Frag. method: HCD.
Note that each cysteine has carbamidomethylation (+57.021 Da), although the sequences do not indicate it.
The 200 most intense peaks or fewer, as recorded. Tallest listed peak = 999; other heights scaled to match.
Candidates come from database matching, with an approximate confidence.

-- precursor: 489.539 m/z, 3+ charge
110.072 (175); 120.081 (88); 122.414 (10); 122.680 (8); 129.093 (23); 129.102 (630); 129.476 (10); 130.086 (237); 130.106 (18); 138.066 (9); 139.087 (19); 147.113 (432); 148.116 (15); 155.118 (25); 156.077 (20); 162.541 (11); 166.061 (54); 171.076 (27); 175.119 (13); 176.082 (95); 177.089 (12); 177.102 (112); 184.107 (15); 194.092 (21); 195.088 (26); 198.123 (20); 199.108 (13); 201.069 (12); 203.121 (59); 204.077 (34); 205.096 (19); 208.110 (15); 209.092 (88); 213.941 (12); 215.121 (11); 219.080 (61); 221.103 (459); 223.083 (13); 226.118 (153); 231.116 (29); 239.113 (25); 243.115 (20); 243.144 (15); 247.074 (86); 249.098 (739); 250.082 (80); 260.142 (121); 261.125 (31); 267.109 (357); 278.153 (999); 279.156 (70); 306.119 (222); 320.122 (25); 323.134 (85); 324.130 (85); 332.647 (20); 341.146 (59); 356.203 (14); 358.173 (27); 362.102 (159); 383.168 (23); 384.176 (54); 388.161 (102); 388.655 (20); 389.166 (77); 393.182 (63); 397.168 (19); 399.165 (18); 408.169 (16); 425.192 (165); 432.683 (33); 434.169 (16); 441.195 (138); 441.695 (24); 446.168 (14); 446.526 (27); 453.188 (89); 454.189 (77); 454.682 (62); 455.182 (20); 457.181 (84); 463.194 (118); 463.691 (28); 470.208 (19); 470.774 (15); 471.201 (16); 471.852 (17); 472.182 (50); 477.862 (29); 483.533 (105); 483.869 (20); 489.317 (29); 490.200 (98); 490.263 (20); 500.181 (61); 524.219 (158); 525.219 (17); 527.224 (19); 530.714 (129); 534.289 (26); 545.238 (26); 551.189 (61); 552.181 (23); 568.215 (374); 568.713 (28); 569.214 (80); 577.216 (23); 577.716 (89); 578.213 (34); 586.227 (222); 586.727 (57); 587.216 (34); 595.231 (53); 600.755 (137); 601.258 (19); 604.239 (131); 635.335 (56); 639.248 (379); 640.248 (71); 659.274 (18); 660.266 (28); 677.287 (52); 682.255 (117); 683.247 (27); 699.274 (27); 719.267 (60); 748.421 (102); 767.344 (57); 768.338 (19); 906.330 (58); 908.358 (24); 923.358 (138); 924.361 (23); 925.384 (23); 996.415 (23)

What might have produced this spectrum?
EHGFDNKDMDMK - 0.99

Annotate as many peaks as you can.
imm H at 110.072 | imm F at 120.081 | y1-H2O at 129.102 | y1-NH3 at 130.086 | y1-H2O M+1 at 130.106 | y1 at 147.113 | y1 M+1 at 148.116 | internal GF-CO at 177.102 | internal HG at 195.088 | internal GF at 205.096 | internal DM-CO at 219.080 | a2 at 239.113 | internal NK at 243.144 | internal DM at 247.074 | b2-H2O at 249.098 | y2-H2O at 260.142 | y2-NH3 at 261.125 | b2 at 267.109 | y2 at 278.153 | y2 M+1 at 279.156 | b3-H2O at 306.119 | y5^2 at 320.122 | b3 at 324.130 | internal DNK at 358.173 | internal DMD at 362.102 | y6^2 at 384.176 | y3 at 393.182 | y7-NH3^2 at 432.683 | internal GFDN at 434.169 | y7^2 at 441.195 | y7^2 M+1 at 441.695 | y11^3 at 446.526 | b4-H2O at 453.188 | internal HGFD at 457.181 | b8-H2O^2 at 463.194 | b8-H2O^2 M+1 at 463.691 | b4 at 471.201 | parent-H2O^3 at 483.533 | parent-H2O^3 M+1 at 483.869 | internal KDMD at 490.200 | y4 at 524.219 | y4 M+1 at 525.219 | b5-H2O at 568.215 | b5-H2O M+1 at 569.214 | b5 at 586.227 | b10^2 at 595.231 | y10^2 at 600.755 | y10^2 M+1 at 601.258 | y5 at 639.248 | y5 M+1 at 640.248 | b6-H2O at 682.255 | b6-NH3 at 683.247 | y6 at 767.344 | b8-H2O at 925.384 | y8 at 996.415